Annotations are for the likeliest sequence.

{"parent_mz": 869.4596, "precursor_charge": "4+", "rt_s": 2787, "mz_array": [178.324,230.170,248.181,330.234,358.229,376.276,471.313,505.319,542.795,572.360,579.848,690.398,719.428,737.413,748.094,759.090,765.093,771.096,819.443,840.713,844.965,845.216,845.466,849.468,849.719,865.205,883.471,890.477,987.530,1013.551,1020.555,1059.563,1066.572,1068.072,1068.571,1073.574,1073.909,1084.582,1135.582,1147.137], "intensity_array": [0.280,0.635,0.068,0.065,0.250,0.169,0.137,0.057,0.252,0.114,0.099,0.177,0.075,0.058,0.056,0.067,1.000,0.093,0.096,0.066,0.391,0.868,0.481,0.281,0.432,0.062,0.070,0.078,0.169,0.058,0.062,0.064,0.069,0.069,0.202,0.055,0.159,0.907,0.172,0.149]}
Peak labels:
| m/z | ion |
|---|---|
| 376.276 | y1 +K(tmt) |
| 505.319 | y2 +E |
| 690.398 | y4 +GQ |
| 819.443 | y5 +E |
| 890.477 | y6 +A |
| 987.530 | y7 +P |
| 1084.582 | y8 +P |
| 542.795 | y8^2+ |
| 358.229 | b1 +(tmt)-Q |
| 471.313 | b2 +L |
| 572.360 | b3 +T |
| 719.428 | b4 +F |
| 1020.555 | b7 +TAE |
| 1135.582 | b8 +D |
| 883.471 | b12^2+ |
| 737.413 | b14^3+ +SK(tmt) |
| 1066.572 | y8-H2O |
| 1147.137 | b15-H3PO4^2+ |
| 330.234 | a1 |
| 844.965 | precursor-H3PO4^4+ |
| 865.205 | precursor-NH3^4+ |
| 230.170 | cleaved tag |
| 845.216 | precursor-H3PO4^4+ isotope |
| 845.466 | precursor-H3PO4^4+ 2nd isotope |
Putative peptide: (tmt)-QLTFTAEDSGK(tmt)ESK(tmt)T(ph)PPAEGQEK(tmt)
Confidence: 70%
Alternatives: (tmt)-QLTFTAEDSGK(tmt)ES(ph)K(tmt)TPPAEGQEK(tmt) [20%]; (tmt)-QLTFTAEDS(ph)GK(tmt)ESK(tmt)TPPAEGQEK(tmt) [5%]
Organism: Mus musculus
Measured neutral mass: 3473.809 Da

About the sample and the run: Sampled organism(s): Mus musculus. Sample details: strain: C57BL/6J; material: quadriceps muscle; extract: TiO2 phosphopeptide enrichment (acetyl-lysine flow-through); sex: female; mixed groups: young, aged, aged + Corylin, pooled reference. Protease for the digest: trypsin. Source instrument: Orbitrap Fusion Lumos.